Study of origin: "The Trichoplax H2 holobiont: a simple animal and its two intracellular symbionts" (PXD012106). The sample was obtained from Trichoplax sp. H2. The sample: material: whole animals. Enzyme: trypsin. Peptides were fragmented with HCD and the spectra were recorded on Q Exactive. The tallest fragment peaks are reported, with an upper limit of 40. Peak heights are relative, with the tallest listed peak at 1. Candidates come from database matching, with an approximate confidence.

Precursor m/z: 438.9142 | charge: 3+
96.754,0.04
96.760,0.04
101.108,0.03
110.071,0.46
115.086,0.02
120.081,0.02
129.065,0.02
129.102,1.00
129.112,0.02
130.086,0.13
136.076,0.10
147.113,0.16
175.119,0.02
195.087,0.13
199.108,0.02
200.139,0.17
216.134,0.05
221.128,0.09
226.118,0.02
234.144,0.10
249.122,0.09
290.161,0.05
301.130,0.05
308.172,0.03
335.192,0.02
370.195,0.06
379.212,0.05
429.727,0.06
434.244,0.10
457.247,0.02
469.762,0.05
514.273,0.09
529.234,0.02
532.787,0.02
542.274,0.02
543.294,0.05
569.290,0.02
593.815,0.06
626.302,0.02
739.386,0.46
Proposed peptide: KTFAKPQGPNAR (prob. 99%)
Mods: none
Molecular formula: C58H95N19O16
Monoisotopic mass: 1313.7204 Da
Error: +0.3 ppm
Cleavages seen: 8 of 11
Neutral mass: 1313.721 Da
Residues the ladder does not order: P6-Q7, P9-A11
Annotated peaks:
96.754,0.04 ?
96.760,0.04 ?
101.108,0.03 a1+
110.071,0.46 ?
115.086,0.02 ?
120.081,0.02 immonium F
129.065,0.02 ?
129.102,1.00 ?
129.112,0.02 immonium R
130.086,0.13 ?
136.076,0.10 ?
147.113,0.16 ?
175.119,0.02 y1+
195.087,0.13 ?
199.108,0.02 ?
200.139,0.17 ?
216.134,0.05 ?
221.128,0.09 ?
226.118,0.02 ?
234.144,0.10 ?
249.122,0.09 ?
290.161,0.05 ?
301.130,0.05 ?
308.172,0.03 ?
335.192,0.02 ?
370.195,0.06 y7++
379.212,0.05 ?
429.727,0.06 ?
434.244,0.10 y8++
457.247,0.02 y4+
469.762,0.05 y9++
514.273,0.09 y5+
529.234,0.02 ?
532.787,0.02 ?
542.274,0.02 ?
543.294,0.05 y10++
569.290,0.02 ?
593.815,0.06 y11++
626.302,0.02 ?
739.386,0.46 y7+
Probably co-isolated: HGIAYTSK (2+), giving 147.113 = y1+, 195.087 = b2+, 234.144 = y2+, 308.172 = b3+, 335.192 = y3+, 379.212 = b4+, 542.274 = b5+, 569.290 = y5+